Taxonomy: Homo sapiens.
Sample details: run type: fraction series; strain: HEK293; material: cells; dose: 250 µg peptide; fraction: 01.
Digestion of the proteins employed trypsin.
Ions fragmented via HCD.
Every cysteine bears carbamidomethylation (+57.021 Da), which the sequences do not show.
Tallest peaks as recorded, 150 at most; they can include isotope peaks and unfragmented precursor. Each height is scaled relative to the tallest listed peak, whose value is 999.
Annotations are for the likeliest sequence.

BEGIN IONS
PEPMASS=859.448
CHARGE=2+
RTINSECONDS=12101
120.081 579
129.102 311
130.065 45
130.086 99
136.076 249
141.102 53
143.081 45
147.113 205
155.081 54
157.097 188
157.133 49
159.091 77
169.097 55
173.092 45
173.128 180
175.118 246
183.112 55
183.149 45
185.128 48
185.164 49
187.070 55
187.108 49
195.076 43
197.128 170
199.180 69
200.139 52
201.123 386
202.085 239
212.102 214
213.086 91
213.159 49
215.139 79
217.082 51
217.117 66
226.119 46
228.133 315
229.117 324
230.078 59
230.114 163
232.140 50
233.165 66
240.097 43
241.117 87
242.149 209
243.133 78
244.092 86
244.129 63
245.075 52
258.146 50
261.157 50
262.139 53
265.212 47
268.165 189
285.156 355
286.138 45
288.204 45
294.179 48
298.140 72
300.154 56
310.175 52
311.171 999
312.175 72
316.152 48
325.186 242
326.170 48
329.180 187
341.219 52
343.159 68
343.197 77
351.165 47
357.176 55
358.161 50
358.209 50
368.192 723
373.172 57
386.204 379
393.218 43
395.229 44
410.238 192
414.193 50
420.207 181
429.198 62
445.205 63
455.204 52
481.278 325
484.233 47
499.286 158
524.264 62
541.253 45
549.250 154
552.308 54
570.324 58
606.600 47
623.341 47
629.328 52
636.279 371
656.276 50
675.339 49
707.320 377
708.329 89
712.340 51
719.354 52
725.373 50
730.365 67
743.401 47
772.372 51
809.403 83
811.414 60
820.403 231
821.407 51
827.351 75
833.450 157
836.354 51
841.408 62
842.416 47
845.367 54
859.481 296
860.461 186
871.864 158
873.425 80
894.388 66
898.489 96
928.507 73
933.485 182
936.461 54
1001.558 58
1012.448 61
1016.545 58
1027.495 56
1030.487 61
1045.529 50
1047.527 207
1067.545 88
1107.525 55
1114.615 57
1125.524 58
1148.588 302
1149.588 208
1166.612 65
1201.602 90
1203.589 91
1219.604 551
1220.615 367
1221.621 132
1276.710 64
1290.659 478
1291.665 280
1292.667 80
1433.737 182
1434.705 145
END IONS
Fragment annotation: 147.11 [y1 +K], 262.14 [y2 +D], 420.21 [y4 +AS], 549.25 [y5 +E], 636.28 [y6 +S], 707.32 [y7 +A], 820.40 [y8 +L], 933.49 [y9 +L], 1047.53 [y10 +N], 524.26 [y10^2], 1148.59 [y11 +T], 1219.60 [y12 +A], 1433.74 [y14 +TL], 157.10 [b1 +(+43.01)-L], 285.16 [b2 +Q], 386.20 [b3 +T], 499.29 [b4 +L], 570.32 [b5 +A], 898.49 [b8 +TNL], 130.09 [y1-NH3], 244.13 [y2-H2O], 1030.49 [y10-NH3], 1201.60 [y12-H2O], 368.19 [b3-H2O], 481.28 [b4-H2O], 552.31 [b5-H2O], 129.10 [a1], 358.21 [a3], 311.17 [internal-TNL-H2O], 325.19 [internal-QTL-H2O], 329.18 [internal-TNL], 341.22 [internal-NLL], 343.20 [internal-QTL], 312.18 [internal-TNL-H2O isotope], 708.33 [y7 isotope], 821.41 [y8 isotope], 1149.59 [y11 isotope], 1220.62 [y12 isotope], 1221.62 [y12 2nd isotope]
Candidate peptides:
#1 (+43.01)-LQTLATNLLASEASDK, probability 0.99
Chemical formula: C72H124N20O28
Backbone bonds with an ion: 14 of 15
Neutral mass: 1716.881 Da
Order not shown by the fragments: A13-S14